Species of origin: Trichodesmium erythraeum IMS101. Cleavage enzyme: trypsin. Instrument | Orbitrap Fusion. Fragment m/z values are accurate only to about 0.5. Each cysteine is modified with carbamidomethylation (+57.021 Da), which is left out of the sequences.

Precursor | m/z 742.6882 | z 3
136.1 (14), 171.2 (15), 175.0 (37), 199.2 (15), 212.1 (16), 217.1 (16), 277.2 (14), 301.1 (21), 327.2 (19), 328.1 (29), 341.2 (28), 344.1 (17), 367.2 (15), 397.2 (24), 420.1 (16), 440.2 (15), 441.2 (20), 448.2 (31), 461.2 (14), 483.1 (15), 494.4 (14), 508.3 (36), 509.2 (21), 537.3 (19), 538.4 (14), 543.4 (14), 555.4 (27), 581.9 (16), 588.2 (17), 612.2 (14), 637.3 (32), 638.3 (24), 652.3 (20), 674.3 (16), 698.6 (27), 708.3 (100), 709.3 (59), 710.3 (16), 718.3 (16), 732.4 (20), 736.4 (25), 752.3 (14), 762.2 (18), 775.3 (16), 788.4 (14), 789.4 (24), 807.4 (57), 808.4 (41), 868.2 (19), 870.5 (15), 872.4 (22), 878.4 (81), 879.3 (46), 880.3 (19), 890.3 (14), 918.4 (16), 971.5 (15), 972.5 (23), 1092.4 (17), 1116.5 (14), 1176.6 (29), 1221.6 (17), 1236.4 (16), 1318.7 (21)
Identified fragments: 175.0 -> y1; 301.1 -> b4; 420.1 -> a5; 448.2 -> b5; 494.4 -> b10-18^2; 508.3 -> y3; 637.3 -> y4; 708.3 -> y5; 709.3 -> y5 isotope; 789.4 -> y6-18; 807.4 -> y6; 878.4 -> y7; 879.3 -> y7 isotope; 890.3 -> b9-18 or y15^2; 1092.4 -> y9; 1116.5 -> b11-18; 1221.6 -> y10; 1318.7 -> y11
Candidate: GAGDFPFSEPETLAVAEFWR 99%
PTMs: none
Elemental formula: C104H144N24O31
Calculated mass: 2225.0429 Da
Precursor mass error: -0.1 ppm
Share of listed intensity explained: 42%
From protein: Peptidase M14, carboxypeptidase A (Tery_2921, Q110I7)
Protein positions: 234-253
Order not fixed by the main ion series: G1-D4, P6-E9, T12-L13, F18-W19